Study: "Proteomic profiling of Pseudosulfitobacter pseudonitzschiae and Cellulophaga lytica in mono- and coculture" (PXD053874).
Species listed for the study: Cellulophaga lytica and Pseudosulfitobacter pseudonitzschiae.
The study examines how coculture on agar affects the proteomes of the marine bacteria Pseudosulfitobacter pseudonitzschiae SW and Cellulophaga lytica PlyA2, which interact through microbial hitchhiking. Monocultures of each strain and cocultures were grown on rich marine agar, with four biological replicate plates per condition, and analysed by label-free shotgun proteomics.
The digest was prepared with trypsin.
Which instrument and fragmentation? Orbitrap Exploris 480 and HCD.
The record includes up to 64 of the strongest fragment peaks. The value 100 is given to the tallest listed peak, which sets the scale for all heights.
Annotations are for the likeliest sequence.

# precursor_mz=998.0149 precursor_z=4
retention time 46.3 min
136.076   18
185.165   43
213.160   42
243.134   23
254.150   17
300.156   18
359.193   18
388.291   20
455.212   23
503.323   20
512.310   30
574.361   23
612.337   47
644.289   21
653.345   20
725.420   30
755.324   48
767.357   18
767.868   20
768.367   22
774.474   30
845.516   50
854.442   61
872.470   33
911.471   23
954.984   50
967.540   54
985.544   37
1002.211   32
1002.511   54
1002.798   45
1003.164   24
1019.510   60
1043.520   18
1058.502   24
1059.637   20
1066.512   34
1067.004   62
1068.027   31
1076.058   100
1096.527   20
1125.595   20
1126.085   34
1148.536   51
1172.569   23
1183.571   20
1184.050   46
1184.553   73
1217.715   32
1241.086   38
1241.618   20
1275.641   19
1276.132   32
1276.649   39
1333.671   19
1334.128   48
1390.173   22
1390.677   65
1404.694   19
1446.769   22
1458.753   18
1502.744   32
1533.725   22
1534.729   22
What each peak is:
y3 388.291
y4 503.323
y5 574.361
y7 774.474
y8 845.516
y10 1059.637
y12 1217.715
y14 1446.769
y16^2+ 854.442
y17^2+ 911.471
y18^2+ 954.984
y19^2+ 1019.510
y20^2+ 1076.058
y21^2+ 1125.595
y24^2+ 1275.641
y26^2+ 1404.694
y28^2+ 1502.744
b4 359.193
b9 872.470
b10 985.544
b3-H2O 254.150
b7-H2O 612.337
b8-H2O 725.420
b10-H2O 967.540
int IAD 300.156
int PVEE 455.212
y24^2+ 13C 1276.132
Candidate sequences:
1. ATVSGTILEIPVEEGDQVIESNNFNDGTTIASIADLKK (99%)
Modifications: none | Theoretical neutral mass: 3988.0165 Da | Mass error: +3.5 ppm | Backbone bonds with an ion: 19 of 37 | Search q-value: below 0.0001 | Source protein: Efflux transporter, RND family, MFP subunit (Celly_1893, F0RCL9) | Observed mass: 3988.030 Da